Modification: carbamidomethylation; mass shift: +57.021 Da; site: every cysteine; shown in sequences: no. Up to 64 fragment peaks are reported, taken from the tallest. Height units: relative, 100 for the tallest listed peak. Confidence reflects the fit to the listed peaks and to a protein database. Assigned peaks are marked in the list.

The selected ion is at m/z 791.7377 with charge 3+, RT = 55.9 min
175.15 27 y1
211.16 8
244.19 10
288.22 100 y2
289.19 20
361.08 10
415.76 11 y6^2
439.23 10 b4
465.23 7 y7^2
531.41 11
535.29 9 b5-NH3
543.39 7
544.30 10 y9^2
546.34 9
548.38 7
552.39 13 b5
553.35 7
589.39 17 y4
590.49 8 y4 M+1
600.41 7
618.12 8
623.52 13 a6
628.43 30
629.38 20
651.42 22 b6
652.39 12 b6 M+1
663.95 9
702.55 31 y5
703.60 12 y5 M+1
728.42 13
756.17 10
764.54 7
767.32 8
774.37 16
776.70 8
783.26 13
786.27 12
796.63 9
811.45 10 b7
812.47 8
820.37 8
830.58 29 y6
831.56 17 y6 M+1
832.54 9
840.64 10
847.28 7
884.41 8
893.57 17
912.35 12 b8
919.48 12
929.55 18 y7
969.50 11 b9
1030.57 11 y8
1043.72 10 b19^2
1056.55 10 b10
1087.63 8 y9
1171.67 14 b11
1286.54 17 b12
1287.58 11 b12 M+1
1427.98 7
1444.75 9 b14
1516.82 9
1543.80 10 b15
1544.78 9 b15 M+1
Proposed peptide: RGPQLVCTGSDDGTVKLWDIR
P(correct): 99%
Calculated monoisotopic mass: 2372.1907 Da; Error: +0.2 ppm; Intensity explained: 59%; Backbone bonds with an ion: 16 of 20; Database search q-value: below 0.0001; Protein match: U5 small nuclear ribonucleoprotein 40 kDa protein (Snrnp40, Q6PE01); Measured neutral mass: 2372.191 Da

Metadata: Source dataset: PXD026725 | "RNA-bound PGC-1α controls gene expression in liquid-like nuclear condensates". This one is from Mus musculus. The study asks how the C-terminal domain of the transcriptional coactivator PGC-1α binds RNA and assembles protein complexes in muscle cells. Recombinant His-tagged PGC-1α CTD was used to pull down interacting proteins from C2C12 myotube nuclear extracts, with or without RNase treatment, against no-bait controls; TMT proteomics was also performed. Enzyme: trypsin. Fragment masses are of low resolution, good to about 0.5 m/z.